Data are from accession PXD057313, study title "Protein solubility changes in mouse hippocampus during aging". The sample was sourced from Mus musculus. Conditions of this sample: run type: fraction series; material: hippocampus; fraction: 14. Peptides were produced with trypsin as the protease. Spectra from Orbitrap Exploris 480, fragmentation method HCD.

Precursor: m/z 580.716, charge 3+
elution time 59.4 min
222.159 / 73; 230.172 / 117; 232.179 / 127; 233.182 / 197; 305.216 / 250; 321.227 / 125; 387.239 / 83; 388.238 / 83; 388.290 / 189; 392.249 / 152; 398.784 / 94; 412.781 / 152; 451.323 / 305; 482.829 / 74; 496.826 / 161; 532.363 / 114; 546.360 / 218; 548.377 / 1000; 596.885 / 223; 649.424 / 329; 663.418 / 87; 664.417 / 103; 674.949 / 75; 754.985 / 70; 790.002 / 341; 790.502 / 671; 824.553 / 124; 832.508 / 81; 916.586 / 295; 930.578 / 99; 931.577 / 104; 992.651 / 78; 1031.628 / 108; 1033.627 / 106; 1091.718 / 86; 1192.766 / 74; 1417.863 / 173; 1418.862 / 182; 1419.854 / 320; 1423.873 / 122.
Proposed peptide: (+304.21)-K(+304.21)LNVEPK(+304.21)
Match confidence: 0.95
Modifications: a TMTpro tag on the N-terminus, a TMTpro tag on K1 and a TMTpro tag on K7
Elemental formula: C61[13C]21H141N13[15N]6O20
Theoretical neutral mass: 1739.1127 Da
Share of listed intensity explained: 28%
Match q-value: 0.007
Protein match: Caprin-2 (Caprin2, Q05A80)
Precursor neutral mass: 1739.126 Da
What each peak is: 451.323 = y1; 548.377 = y2; 482.829 = b3++; 532.363 = b4++; 1192.766 = b5; 596.885 = b5++; 305.216 = whole tag